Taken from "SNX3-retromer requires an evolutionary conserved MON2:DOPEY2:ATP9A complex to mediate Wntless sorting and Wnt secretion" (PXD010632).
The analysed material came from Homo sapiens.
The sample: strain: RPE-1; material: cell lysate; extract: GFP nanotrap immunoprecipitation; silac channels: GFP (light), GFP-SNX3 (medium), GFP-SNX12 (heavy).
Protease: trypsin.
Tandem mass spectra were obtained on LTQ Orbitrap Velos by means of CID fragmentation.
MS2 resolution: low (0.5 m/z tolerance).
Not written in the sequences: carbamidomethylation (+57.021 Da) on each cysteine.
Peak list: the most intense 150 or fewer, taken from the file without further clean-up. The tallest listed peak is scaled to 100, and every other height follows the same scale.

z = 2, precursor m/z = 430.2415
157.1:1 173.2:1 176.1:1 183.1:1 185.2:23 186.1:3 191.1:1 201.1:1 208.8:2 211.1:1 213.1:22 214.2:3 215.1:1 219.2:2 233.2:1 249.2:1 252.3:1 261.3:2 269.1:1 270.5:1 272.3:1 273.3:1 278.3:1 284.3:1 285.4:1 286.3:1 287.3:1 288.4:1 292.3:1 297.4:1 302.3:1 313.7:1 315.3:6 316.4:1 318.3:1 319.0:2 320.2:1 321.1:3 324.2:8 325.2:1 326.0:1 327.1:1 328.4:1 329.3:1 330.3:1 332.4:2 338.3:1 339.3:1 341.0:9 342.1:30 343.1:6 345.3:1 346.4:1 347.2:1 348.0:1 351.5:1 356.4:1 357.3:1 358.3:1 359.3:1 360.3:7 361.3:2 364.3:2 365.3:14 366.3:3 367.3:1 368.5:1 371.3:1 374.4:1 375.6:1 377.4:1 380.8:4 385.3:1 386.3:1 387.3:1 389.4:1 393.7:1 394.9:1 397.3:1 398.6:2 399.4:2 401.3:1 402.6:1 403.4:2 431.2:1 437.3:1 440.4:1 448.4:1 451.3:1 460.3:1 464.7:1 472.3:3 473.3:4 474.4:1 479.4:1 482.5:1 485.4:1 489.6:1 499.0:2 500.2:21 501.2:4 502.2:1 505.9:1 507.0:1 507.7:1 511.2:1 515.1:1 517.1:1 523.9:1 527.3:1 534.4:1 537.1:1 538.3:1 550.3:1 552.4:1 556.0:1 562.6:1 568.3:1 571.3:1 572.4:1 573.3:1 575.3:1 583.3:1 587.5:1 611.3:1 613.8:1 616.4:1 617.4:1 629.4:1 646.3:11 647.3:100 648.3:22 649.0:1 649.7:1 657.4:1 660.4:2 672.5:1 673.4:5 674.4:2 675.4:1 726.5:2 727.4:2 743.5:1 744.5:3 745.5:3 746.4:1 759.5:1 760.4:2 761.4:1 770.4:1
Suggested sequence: VLFAPM(+15.99)R(+10.01) [98%]
Mods: oxidation on M6 and a heavy SILAC label on R7
Molecular formula: C33[13C]6H64N6[15N]4O9S
Theoretical neutral mass: 858.4661 Da
Error: +2.7 ppm
Explained intensity: 59%
Protein: Major vault protein (MVP, Q14764)
Residues: 43-49
Precursor neutral mass: 858.468 Da
Order taken from the database: A4-R7
Peak labels: {"185.2": "y1 or a2", "213.1": "b2", "324.2": "y5++", "342.1": "b3-H2O", "360.3": "b3", "361.3": "b3 M+1", "380.8": "y6++", "500.2": "y4", "501.2": "y4 M+1", "647.3": "y5", "648.3": "y5 M+1"}